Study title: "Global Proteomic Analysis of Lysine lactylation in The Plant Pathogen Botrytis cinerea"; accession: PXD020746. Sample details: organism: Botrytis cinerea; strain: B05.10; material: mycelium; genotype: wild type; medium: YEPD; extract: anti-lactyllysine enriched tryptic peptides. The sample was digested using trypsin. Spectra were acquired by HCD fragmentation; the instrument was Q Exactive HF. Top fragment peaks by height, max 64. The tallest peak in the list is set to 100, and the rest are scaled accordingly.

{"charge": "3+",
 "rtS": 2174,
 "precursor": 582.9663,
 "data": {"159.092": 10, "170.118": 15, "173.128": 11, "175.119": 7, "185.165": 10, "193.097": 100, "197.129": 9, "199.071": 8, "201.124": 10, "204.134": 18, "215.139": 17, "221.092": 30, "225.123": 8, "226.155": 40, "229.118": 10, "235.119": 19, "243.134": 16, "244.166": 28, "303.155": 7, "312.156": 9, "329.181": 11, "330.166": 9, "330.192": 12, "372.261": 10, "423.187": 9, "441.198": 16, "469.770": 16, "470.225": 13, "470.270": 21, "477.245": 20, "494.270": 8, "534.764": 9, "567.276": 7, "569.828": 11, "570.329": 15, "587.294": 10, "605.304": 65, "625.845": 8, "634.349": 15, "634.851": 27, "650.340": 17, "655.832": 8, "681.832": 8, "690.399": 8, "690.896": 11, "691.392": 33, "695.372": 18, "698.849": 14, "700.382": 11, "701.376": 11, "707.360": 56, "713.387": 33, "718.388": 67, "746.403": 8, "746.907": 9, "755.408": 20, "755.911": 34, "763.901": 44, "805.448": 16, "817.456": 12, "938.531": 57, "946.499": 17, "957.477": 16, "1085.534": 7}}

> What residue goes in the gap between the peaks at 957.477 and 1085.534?
The gap amounts to 128.057; the matching residue is glutamine (Q) at residue mass 128.059.

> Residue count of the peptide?
Residue count: 14.

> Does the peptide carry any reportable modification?
Yes. On the peptide: hydroxyisobutyrylation on K5.

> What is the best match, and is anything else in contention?
GYINK[hydroxyisobutyryl]QHELTSWGK, good, 90%

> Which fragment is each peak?
imm(W): 159.092
a2: 193.097
y2: 204.134
b2: 221.092
y4: 477.245
y9-17^2: 534.764
y10^2: 650.340
y11-17^2: 698.849
y11^2: 707.360
y12^2: 763.901
y8: 957.477
y9: 1085.534

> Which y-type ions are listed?
y2, y4, y8, y9, y10, y11 and y12.